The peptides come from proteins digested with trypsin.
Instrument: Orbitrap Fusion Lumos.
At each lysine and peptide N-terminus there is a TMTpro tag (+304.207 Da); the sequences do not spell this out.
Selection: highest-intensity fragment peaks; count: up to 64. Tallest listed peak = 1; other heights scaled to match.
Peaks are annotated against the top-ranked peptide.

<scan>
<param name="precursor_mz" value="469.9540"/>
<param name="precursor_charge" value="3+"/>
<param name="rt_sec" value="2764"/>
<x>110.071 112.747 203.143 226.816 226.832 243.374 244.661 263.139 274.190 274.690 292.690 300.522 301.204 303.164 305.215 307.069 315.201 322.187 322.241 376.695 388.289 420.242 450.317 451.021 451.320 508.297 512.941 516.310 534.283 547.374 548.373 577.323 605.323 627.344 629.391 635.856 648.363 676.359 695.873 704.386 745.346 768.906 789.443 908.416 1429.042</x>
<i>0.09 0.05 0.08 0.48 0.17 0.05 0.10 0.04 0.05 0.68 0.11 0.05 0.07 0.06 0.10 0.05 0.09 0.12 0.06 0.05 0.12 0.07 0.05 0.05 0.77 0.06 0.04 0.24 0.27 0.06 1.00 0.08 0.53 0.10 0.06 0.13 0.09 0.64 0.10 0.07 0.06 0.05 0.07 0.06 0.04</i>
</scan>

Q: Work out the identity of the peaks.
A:
274.690,y_2^2
305.215,whole tag
420.242,b_1
451.320,y_1
534.283,b_2
548.373,y_2
577.323,a_3
605.323,b_3
648.363,a_4
676.359,b_4
789.443,b_5

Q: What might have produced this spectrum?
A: DNAAIAPK
Match confidence: firm, 99%

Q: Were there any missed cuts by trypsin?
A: Zero.

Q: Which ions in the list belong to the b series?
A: b1, b2, b3, b4 and b5.

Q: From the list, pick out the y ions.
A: y1 and y2.

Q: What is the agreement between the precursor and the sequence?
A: Computed m/z 469.9532, giving +1.6 ppm error.